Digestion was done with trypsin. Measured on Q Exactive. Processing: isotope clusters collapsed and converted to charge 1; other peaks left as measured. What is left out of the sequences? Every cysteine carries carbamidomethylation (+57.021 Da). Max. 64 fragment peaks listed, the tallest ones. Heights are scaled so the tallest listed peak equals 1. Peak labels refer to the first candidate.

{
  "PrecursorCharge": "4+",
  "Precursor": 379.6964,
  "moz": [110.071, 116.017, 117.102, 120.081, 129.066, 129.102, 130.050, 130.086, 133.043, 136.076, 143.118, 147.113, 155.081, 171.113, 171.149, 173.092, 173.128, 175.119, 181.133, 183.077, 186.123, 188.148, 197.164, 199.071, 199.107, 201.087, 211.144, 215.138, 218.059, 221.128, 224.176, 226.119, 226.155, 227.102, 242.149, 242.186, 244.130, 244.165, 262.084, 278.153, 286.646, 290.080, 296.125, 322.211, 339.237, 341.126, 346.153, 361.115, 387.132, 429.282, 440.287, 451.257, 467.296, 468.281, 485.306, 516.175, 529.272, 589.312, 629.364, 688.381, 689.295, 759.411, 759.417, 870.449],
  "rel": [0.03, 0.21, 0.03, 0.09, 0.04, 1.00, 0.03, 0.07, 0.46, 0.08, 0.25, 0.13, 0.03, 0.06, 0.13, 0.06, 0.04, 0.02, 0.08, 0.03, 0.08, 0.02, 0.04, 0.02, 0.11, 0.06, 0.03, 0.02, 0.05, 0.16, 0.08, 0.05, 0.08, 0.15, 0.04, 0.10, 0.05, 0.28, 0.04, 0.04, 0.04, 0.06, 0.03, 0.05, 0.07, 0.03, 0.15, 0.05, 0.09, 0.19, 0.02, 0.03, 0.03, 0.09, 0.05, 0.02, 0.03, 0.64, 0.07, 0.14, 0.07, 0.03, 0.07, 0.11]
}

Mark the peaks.
y1 +K 147.11, y2 +P 244.17, y4 +GK 429.28, y5 +C 589.31, y6 +V 688.38, y7 +A 759.42, b2 +KL 242.19, b3 +P 339.24, b4 +E 468.28, y1-H2O 129.10, y1-NH3 130.09, y2-H2O 226.16, y5-NH3^2+ 286.65, y8-H2O 870.45, b2-H2O 224.18, b3-NH3 322.21, b4-NH3 451.26, a4 440.29, int. CGK 346.15, int. CEA 361.12, int. PEC 387.13, int. PECE 516.18, imm(C(cam)) 133.04

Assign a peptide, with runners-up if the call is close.
KLPECEAVCGKPK (confident)

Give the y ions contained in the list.
y1, y2, y4, y5, y6 and y7.

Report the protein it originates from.
Haptoglobin (HP, P00738), residues 141 to 153 (not unique: other genes encoding it, 1).